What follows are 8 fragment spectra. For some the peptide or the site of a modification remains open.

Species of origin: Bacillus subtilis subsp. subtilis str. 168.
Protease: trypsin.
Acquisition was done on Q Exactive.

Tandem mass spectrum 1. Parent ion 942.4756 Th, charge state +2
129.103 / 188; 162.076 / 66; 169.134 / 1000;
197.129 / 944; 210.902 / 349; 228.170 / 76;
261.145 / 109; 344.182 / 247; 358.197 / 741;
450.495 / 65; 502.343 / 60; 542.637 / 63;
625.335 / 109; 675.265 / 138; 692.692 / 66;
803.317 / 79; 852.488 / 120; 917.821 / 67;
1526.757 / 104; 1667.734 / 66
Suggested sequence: VKPVSNVQPTDDM[Oxidation]VPVE[Methyl]
Conf.: unlikely
Other contenders: n/a
Fragment matches:
- y1, 162.076
- y2, 261.145
- y3, 358.197
- b2, 228.170
- b8, 852.488
- b14, 1526.757
- internal PVSNVQ, 625.335
- internal PTDDM[Oxidation]V, 675.265

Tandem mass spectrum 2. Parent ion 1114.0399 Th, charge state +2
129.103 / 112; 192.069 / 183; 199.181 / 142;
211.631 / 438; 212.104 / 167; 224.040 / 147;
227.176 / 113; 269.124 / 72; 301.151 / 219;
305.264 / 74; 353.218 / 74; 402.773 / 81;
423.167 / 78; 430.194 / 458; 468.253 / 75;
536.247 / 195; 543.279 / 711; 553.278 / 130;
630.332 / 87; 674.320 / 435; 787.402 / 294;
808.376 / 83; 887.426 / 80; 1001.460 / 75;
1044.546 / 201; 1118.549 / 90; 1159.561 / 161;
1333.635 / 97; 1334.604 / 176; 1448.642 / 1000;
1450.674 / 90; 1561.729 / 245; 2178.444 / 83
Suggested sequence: LLGGGGPNIDC[+71.0371]DASVLMLEN[-17.0265]GK
Conf.: possible
Other contenders: n/a
Fragment matches:
- y3, 301.151
- y4, 430.194
- y5, 543.279
- y6, 674.320
- y7, 787.402
- y10, 1044.546
- y11, 1159.561
- y13, 1448.642
- y14, 1561.729
- b2, 227.176
- y1-H2O, 129.103
- a2, 199.181
- internal PN, 212.104
- internal GPN, 269.124

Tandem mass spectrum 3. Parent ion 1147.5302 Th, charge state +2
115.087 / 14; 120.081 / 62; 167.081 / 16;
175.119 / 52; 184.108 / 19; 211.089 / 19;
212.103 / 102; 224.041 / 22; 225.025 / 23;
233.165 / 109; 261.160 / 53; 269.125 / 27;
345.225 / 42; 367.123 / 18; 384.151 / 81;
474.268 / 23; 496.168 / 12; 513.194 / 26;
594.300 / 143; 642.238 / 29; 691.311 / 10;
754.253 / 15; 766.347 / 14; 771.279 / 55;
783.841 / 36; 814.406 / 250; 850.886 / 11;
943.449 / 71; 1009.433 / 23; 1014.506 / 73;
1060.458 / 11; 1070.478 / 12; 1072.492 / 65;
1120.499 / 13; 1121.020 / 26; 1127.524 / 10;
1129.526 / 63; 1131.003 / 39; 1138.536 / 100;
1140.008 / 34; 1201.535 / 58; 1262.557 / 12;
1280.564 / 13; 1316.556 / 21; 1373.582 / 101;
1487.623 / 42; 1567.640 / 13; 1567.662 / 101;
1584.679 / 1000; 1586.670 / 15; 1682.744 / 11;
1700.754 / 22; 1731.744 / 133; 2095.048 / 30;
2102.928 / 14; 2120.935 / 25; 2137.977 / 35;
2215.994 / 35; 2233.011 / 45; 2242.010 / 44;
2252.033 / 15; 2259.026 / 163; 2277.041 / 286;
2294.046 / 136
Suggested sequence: RYGFIYVDRDNEGN[Deamidated]GTFNR
Conf.: probable
Other contenders: n/a
Precursor error: -2.3 ppm; Order not shown by the fragments: Y2-D8, R9-D10, N11-E12, G13-N14, G15-N18
Fragment matches:
- y1, 175.119
- y5, 594.300
- y7, 766.347
- y9, 1009.433
- y11, 1280.564
- y18, 2137.977
- b8, 1014.506
- b14, 1700.754
- b14^2+, 850.886
- y6-H2O, 691.311
- y11-H2O, 1262.557
- y18-NH3, 2120.935
- b14-H2O, 1682.744
- b18-NH3, 2102.928
- precursor-H2O^2+, 1138.536
- precursor, 2294.046
- imm F, 120.081

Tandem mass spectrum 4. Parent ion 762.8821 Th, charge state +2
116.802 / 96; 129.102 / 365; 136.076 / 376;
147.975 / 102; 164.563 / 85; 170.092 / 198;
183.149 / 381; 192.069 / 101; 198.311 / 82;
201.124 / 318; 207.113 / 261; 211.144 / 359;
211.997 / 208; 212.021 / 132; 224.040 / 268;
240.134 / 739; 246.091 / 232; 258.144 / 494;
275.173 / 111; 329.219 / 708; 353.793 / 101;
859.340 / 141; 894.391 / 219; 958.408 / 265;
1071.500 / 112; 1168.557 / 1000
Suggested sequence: ISGVPIVN[Ammonia-loss]NEEDQK
Conf.: unlikely
Other contenders: ISGVPIVNN[Ammonia-loss]EEDQK (unlikely)
Fragment matches, taking the likeliest candidate:
- y2, 275.173
- y7, 859.340
- y8, 958.408
- y9, 1071.500
- y10, 1168.557
- b2, 201.124
- b3, 258.144
- y1-H2O, 129.102
- b3-H2O, 240.134
- internal PI-CO, 183.149
- internal PI, 211.144

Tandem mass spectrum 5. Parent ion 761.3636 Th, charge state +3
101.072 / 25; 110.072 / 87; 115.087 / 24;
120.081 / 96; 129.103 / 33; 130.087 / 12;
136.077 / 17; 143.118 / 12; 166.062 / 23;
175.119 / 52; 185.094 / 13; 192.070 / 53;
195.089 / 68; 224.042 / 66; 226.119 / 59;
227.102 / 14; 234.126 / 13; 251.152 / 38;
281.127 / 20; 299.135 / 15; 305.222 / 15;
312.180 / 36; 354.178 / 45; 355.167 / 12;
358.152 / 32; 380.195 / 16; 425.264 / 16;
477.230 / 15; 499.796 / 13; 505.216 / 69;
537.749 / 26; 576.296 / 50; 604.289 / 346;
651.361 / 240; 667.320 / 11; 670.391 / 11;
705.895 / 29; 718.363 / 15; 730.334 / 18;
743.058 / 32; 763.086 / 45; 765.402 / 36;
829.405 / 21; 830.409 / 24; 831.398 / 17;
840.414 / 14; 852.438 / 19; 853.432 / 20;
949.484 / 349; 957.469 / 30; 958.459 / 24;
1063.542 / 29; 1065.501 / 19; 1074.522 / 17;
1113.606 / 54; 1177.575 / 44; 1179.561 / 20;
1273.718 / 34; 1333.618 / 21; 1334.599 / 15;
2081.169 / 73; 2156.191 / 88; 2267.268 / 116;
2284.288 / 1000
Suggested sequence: HGYFVPQQ[Deamidated]FNNPSNPEIHR
Conf.: likely
Other contenders: HGYFVPQQFNNPSNPEIHR picked at isotope +1 (unlikely); HGYFVPQ[Deamidated]QFNNPSNPEIHR (unlikely)
Fragment matches, taking the likeliest candidate:
- y1, 175.119
- y2, 312.180
- y3, 425.264
- y5, 651.361
- y6, 765.402
- y7, 852.438
- y8, 949.484
- y9, 1063.542
- y10, 1177.575
- b2, 195.089
- b3, 358.152
- b4, 505.216
- b5, 604.289
- b7, 829.405
- b8, 958.459
- b11, 1333.618
- y14-NH3^2+, 831.398
- a4, 477.230
- a5, 576.296
- internal PS, 185.094
- internal PQ, 226.119
- internal PE, 227.102
- internal IH, 251.152
- internal NPS-H2O, 281.127
- internal NPS, 299.135
- internal EIH, 380.195
- imm Q, 101.072
- imm H, 110.072
- imm F, 120.081
- imm Y, 136.077

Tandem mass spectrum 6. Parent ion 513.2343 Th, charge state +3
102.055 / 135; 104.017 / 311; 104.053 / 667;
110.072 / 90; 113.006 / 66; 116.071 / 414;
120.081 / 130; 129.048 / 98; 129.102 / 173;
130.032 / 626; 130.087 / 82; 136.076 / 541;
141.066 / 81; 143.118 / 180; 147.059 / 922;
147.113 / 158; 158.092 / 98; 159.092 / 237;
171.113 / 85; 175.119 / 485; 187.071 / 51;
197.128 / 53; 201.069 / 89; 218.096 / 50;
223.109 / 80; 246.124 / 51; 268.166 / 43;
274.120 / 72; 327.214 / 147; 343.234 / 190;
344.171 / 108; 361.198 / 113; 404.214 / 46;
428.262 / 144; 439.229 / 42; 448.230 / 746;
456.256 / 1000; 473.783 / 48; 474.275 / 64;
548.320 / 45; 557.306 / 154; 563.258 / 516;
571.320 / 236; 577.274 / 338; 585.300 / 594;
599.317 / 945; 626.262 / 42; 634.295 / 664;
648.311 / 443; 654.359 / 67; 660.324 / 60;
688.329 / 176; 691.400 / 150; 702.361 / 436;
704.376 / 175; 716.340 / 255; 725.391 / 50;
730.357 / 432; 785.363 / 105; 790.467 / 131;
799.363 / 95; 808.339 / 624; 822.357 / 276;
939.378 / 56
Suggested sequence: RGLEE[+14.0157]MC[+71.0371]ADSWR
Conf.: unlikely
Other contenders: n/a
Fragment matches:
- y1, 175.119
- y2, 361.198
- y3, 448.230
- y4, 563.258
- y5, 634.295
- y6, 808.339
- y7, 939.378
- b3, 327.214
- b4, 456.256
- b5, 599.317
- b6, 730.357
- y1-NH3, 158.092
- y2-NH3, 344.171
- b4-NH3, 439.229
- a4, 428.262
- a5, 571.320
- a6, 702.361
- internal GL-CO, 143.118
- internal GL, 171.113
- internal AD, 187.071
- internal SW-CO, 246.124
- internal SW, 274.120
- imm E, 102.055
- imm M, 104.053
- imm W, 159.092

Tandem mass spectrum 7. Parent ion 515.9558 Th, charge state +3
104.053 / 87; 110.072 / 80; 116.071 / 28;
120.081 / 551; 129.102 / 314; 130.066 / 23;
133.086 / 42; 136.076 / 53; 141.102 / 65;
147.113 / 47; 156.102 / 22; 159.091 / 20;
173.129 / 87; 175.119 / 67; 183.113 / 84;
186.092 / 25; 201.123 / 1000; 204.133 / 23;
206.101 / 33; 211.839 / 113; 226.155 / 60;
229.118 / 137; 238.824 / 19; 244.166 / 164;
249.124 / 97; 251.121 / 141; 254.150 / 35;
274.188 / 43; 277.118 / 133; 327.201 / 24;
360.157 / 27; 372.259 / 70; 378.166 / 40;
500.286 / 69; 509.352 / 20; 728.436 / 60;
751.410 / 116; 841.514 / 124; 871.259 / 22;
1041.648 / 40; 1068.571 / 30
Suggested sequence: DLFETVLNVE[Methyl]KPK
Conf.: probable
Other contenders: n/a
Precursor error: +0.4 ppm; Order not shown by the fragments: D1-L2, F3-E4, T5-V6, N8-E10
Fragment matches:
- y1, 147.113
- y2, 244.166
- y3, 372.259
- y6, 728.436
- y7, 841.514
- y9, 1041.648
- b2, 229.118
- y1-H2O, 129.102
- y2-H2O, 226.155
- a2, 201.123
- internal FE-CO, 249.124
- internal FE, 277.118
- internal VLN, 327.201
- internal FET-H2O, 360.157
- internal FET, 378.166
- imm F, 120.081

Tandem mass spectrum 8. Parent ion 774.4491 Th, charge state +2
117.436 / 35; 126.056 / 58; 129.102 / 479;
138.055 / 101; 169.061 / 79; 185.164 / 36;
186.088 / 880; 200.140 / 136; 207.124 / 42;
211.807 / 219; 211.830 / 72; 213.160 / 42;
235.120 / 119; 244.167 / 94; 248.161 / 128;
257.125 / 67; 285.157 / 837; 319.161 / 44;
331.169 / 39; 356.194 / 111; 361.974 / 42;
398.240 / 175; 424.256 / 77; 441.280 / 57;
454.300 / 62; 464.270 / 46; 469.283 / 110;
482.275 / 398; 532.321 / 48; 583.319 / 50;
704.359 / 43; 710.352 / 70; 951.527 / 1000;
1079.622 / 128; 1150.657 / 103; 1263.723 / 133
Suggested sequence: unknown